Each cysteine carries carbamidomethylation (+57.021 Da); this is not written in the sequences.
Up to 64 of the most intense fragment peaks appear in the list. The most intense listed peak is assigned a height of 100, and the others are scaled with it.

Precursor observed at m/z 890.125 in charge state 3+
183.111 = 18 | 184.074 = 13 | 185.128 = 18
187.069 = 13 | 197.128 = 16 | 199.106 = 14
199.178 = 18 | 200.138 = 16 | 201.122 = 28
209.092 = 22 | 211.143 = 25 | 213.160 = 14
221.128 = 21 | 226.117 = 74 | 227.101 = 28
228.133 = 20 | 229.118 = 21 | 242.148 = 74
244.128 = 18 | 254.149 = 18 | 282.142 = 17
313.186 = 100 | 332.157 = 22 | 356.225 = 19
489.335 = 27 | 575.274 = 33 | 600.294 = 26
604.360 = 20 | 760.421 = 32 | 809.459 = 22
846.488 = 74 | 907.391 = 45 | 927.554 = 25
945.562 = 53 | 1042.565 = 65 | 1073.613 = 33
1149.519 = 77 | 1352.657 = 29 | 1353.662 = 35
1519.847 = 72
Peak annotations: 199.106 (internal PT) | 200.138 (internal QV-28) | 201.122 (internal ID-28) | 209.092 (internal EP-18) | 213.160 (internal VL) | 226.117 (b2-17) | 227.101 (internal EP) | 228.133 (internal QV) | 229.118 (internal ID) | 244.128 (internal DK) | 356.225 (b3) | 489.335 (y4) | 575.274 (b9^2) | 600.294 (b5) | 604.360 (y5) | 760.421 (y13^2) | 846.488 (y7) | 907.391 (b7) | 927.554 (y8-18) | 945.562 (y8) | 1073.613 (y9) | 1149.519 (b9) | 1519.847 (y13)
Sequence: NKIDEFCLEPTTFQVLEDKLTK, 90%
Modified residues: only the fixed ones | Chemical formula: C119H190N28O39S | Monoisotopic mass: 2667.3466 Da | Cleavages seen: 9 of 21 | Taxon: Phaeocystis antarctica | Order taken from the database: N1-I3, D4-E5, F6-C7, L8-E9, P10-F13, L16-E17, K19-K22

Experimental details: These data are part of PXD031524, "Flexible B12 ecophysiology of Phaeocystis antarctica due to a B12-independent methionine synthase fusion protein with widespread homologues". Sample origin: Phaeocystis antarctica. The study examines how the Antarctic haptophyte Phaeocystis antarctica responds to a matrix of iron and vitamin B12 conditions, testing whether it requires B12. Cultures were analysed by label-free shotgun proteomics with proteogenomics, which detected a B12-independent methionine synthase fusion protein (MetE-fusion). The digestion used trypsin. Mass spectrometer used: Q Exactive.